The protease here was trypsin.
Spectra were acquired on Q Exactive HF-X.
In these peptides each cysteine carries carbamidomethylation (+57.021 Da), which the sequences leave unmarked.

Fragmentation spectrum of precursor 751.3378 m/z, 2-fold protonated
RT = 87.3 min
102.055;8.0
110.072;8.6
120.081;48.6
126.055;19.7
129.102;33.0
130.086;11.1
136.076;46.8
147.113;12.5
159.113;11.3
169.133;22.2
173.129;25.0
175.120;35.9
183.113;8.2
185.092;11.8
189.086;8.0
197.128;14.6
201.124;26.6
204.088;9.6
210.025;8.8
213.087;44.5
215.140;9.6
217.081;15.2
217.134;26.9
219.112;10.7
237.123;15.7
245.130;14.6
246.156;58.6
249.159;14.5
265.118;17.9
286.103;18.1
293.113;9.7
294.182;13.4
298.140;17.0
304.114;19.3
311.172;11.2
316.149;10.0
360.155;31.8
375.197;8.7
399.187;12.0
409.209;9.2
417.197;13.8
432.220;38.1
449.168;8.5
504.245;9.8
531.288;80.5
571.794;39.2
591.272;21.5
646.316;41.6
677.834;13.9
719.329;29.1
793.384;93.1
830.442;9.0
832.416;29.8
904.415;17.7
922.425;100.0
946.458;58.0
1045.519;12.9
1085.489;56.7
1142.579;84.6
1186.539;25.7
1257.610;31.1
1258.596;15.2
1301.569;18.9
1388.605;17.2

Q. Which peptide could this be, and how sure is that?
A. LSDTYEFDVGEAR
Confidence in the match: 90%
Other contenders: none found

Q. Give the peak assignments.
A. [(175.120, "y1"), (246.156, "y2"), (375.197, "y3"), (432.220, "y4"), (531.288, "y5"), (646.316, "y6"), (793.384, "y7"), (922.425, "y8"), (1085.489, "y9"), (1186.539, "y10"), (1301.569, "y11"), (1388.605, "y12"), (201.124, "b2"), (316.149, "b3"), (417.197, "b4"), (904.415, "y8-H2O"), (183.113, "b2-H2O"), (298.140, "b3-H2O"), (399.187, "b4-H2O"), (173.129, "a2"), (189.086, "DT-CO internal"), (217.081, "DT internal"), (237.123, "TY-CO internal"), (265.118, "TY internal"), (286.103, "SDT-H2O internal"), (293.113, "YE internal"), (304.114, "SDT internal"), (102.055, "imm. E"), (120.081, "imm. F"), (136.076, "imm. Y")]

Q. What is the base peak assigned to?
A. You are looking at y8 at m/z 922.425, which corresponds to the last 8 residues (EFDVGEAR), charge 1+.